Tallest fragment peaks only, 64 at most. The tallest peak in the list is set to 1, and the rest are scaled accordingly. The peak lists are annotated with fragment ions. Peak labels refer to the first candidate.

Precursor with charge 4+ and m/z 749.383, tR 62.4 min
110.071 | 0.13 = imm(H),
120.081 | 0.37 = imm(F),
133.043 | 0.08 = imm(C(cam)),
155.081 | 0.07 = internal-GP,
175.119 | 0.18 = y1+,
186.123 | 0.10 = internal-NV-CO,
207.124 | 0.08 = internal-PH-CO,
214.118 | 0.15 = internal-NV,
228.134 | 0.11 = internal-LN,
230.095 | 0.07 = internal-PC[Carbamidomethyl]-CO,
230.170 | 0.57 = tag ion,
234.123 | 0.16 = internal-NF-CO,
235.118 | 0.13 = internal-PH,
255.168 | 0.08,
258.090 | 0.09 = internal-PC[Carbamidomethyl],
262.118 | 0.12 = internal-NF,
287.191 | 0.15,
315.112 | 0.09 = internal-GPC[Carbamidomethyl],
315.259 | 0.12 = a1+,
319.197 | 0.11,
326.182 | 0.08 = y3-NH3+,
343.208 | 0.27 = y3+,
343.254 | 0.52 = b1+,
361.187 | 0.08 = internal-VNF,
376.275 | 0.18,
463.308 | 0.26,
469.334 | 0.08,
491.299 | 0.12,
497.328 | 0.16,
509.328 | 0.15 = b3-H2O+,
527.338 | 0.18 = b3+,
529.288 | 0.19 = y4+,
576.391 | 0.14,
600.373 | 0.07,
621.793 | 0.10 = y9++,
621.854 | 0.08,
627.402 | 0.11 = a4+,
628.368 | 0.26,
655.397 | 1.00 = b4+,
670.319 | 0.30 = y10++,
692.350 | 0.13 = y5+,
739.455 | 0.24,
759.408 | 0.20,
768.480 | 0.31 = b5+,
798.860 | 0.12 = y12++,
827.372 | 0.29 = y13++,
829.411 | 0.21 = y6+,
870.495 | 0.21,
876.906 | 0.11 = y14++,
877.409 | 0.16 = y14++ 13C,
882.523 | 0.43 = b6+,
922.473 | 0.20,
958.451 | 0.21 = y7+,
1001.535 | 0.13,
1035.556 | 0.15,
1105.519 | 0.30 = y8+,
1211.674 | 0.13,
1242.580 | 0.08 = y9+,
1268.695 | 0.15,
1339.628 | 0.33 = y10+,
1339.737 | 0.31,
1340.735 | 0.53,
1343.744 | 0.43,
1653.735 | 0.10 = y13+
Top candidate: [TMT6plex]-IPSQLNVNFVGPC[Carbamidomethyl]PHFEHYWPAR
Match probability: 0.99
Other possibilities: none
Mods: a TMT 6/10/11-plex tag on the N-terminus and carbamidomethylation on C13; Chemical formula: C137[13C]4H201N36[15N]O34S; Bonds covered: 17 of 22; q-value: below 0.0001; From protein: Peroxisomal carnitine O-octanoyltransferase (Crot, Q9DC50); Residues: 95-117; Protein's organism: Mus musculus; Observed mass: 2993.503 Da; Order not shown by the fragments: P2-S3, V7-F9, P12-C13, P21-A22
Probably mixed in: [TMT6plex]-GPLMMYISK[TMT6plex] (2+), giving y1+ 376.275, y2+ 463.308, b3+ 497.328, y3+ 576.391, b4+ 628.368, y4+ 739.455, b5+ 759.408, y5+ 870.495, b6+ 922.473, y6+ 1001.535, b7+ 1035.556, y8+ 1211.674

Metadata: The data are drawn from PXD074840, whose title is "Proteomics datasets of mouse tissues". Sample organism: Mus musculus. Tissue-resolved proteome and N-glycoproteome atlas of adult male and female C57BL/6N mice across many tissues. Each tissue was analysed as a TMT 11-plex set of five males and five females plus a pooled reference. Recorded for this sample: strain: C57BL/6N; sex: male and female mixed in TMT set. Digestion of the proteins employed trypsin. These are HCD spectra acquired on Orbitrap Exploris 240.